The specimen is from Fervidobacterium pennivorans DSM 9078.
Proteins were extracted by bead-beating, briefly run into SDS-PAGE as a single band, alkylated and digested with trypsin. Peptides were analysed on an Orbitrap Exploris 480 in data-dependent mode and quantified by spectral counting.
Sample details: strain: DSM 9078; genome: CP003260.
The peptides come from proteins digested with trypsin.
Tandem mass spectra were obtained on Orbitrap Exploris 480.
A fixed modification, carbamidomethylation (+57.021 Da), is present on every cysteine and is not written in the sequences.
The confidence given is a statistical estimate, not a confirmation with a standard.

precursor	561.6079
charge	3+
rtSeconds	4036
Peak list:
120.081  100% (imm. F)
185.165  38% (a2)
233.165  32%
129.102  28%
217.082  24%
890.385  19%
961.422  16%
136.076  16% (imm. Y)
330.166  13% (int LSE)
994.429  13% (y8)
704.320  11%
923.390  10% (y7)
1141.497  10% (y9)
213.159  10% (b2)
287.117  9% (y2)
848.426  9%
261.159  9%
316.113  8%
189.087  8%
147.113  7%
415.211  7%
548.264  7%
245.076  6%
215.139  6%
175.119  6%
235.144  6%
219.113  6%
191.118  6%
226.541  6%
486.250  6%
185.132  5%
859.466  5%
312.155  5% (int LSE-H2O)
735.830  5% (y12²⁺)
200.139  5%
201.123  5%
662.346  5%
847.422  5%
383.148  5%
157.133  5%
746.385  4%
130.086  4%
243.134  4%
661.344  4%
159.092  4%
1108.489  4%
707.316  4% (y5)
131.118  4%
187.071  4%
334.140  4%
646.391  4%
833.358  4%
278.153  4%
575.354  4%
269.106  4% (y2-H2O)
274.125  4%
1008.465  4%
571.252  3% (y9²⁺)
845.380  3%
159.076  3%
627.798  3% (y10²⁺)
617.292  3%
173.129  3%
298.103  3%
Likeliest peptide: VLSELFASEKYEHM (0.95)
Formula: C76H115N17O24S; Error: -0.2 ppm; Explained intensity: 41%; Measured neutral mass: 1681.802 Da; Order not fixed by the main ion series: V1-L2, S3-E4, S8-E9, K10-E12, H13-M14